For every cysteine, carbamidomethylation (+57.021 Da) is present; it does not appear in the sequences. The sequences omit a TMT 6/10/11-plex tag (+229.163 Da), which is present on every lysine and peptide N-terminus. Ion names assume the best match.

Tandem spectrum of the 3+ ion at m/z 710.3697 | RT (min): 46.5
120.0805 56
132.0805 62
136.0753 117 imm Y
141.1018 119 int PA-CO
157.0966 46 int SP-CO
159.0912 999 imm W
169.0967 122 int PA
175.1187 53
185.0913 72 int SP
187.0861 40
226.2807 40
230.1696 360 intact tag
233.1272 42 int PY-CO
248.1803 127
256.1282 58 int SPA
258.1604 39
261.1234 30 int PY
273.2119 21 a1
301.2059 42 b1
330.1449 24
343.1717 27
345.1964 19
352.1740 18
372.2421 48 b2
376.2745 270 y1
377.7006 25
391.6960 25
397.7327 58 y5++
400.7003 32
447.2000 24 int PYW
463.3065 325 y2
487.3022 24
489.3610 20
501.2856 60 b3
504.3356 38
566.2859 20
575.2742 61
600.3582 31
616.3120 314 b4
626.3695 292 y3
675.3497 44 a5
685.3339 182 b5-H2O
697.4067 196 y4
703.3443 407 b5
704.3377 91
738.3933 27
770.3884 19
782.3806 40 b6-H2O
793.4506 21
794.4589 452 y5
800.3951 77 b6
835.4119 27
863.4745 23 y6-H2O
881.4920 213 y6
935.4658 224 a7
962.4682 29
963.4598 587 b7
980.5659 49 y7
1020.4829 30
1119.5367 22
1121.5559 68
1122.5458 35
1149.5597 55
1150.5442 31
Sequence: AAEDSPYWVSPAYSK
Posterior probability: 99%
Elemental formula: C93[13C]8H147N19[15N]2O29 | Mass error: -0.5 ppm | Intensity explained: 83% | Bond coverage: 14 of 14 | From protein: WD repeat-containing protein 70 (WDR70, Q9NW82) | Residues: 612-626 | Organism: Homo sapiens | Order taken from the database: none

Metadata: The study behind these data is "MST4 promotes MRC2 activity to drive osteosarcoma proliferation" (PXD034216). This sample is of Homo sapiens origin. Sample conditions: strain: SaOS-2; material: osteosarcoma cells; tmt mix: MST4 overexpression and empty vector control, three replicates each. The peptides come from proteins digested with trypsin. The fragmentation method was HCD, and the measurements were made on Orbitrap Fusion.